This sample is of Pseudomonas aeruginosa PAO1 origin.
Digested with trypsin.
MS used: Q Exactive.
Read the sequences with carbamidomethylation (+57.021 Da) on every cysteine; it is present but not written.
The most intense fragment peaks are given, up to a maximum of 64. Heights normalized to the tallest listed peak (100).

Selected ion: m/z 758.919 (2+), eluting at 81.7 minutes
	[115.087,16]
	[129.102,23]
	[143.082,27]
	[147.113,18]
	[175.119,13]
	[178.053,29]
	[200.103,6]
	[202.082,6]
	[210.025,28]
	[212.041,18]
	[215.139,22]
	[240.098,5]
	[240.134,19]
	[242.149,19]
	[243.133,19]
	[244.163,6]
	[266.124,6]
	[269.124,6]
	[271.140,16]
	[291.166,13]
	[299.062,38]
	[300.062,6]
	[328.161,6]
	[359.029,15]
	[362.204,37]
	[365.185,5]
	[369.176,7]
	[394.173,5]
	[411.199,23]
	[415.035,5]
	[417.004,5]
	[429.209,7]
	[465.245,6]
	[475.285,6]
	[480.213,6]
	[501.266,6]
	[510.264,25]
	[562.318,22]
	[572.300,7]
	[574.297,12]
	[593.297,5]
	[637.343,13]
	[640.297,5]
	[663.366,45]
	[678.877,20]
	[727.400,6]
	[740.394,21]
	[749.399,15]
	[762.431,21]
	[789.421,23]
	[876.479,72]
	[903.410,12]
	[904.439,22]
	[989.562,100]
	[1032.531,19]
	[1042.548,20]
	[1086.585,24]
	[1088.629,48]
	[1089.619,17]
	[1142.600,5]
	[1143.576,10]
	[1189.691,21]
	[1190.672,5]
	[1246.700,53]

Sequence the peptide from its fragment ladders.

The precursor at m/z 758.919 with charge 2+ has a neutral mass of 1515.823 Da.

Reading from the C-terminal end, the y series starts at water plus a proton (19.018):
y1 147.113: +128.095 = K
y3 291.166: +144.053 = possibly G + S
y4 362.204: +71.038 = A
y5 475.285: +113.081 = L/I
y6 562.318: +87.033 = S
y7 663.366: +101.048 = T
y8 762.431: +99.065 = V
y9 876.479: +114.048 = N
y10 989.562: +113.083 = L/I
y11 1088.629: +99.067 = V
y13 1246.700: +158.071 = possibly A + S, or G + T
Delta (MH+ - last y): 270.13 = possibly N + R

Reading from the N-terminal end, the b series starts at a proton (1.007):
b2 143.082: +142.075 = a mass that would fit A + A
b3 271.140: +128.058 = Q
b4 328.161: +57.021 = G
b5 429.209: +101.048 = T
b? 1042.548: +613.339 = an open gap

Sequence with mass gaps: (142.075 Da)QGTVLNVTSLA(144.053 Da)K. Mass does not tell L from I, so L stands for either.

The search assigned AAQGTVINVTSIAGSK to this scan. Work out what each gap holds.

142.075 Da is AA, whose residues add up to 142.074.
144.053 Da is GS, whose residues add up to 144.053.
Its calculated mass is 1515.826 Da, and the precursor gives 1515.823.

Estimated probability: 0.99
Peak assignments: 115.087 -> a2 | 129.102 -> y1-H2O | 143.082 -> b2 | 147.113 -> y1 | 200.103 -> int AQ | 242.149 -> int IAG | 271.140 -> b3 | 291.166 -> y3 | 328.161 -> b4 | 362.204 -> y4 | 411.199 -> b5-H2O | 429.209 -> b5 | 475.285 -> y5 | 510.264 -> b6-H2O | 562.318 -> y6 | 663.366 -> y7 | 678.877 -> y14-H2O++ | 762.431 -> y8 | 876.479 -> y9 | 989.562 -> y10 | 1042.548 -> b11 | 1088.629 -> y11 | 1246.700 -> y13